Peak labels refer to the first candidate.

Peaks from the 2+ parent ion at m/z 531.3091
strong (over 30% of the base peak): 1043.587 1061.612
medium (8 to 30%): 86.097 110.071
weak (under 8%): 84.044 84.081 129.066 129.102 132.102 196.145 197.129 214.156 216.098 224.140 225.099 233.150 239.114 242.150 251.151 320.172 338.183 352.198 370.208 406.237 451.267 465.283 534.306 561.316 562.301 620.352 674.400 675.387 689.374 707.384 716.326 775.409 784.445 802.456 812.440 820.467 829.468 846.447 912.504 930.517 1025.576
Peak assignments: 1061.61 = prec; 86.10 = immonium L/I; 110.07 = immonium H; 820.47 = y7; 352.20 = y3-H2O; 214.16 = a2; 707.38 = y6; 812.44 = b7-NH3; 338.18 = internal LSH; 370.21 = y3; 930.52 = b8; 689.37 = y6-H2O; 84.04 = immonium Q-NH3; 802.46 = y7-H2O; 233.15 = y2; 562.30 = b5-NH3; 224.14 = b2-H2O; 242.15 = b2; 912.50 = b8-H2O; 561.32 = b5-H2O; 675.39 = b6-NH3; 674.40 = b6-H2O; 829.47 = b7; 620.35 = y5; 465.28 = y4-H2O; 451.27 = internal LLSH; 132.10 = y1; 406.24 = b7-H2O++; 320.17 = internal LSH-H2O
Candidates, best first:
#1 QLLSHLHTL, probability 99%
Modified residues: none
Molecular formula: C48H80N14O13
Theoretical neutral mass: 1060.6029 Da
Intensity explained: 72%
From protein: Mediator of RNA polymerase II transcription subunit 23 (MED23, Q9ULK4)
Residues: 622-630
Organism: Homo sapiens
Neutral mass: 1060.604 Da
Residues whose order the peaks leave open: Q1-L2, H5-L6

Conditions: Sample organism: Homo sapiens. No protease was added before measurement. Mass spectrometer used: Orbitrap Fusion.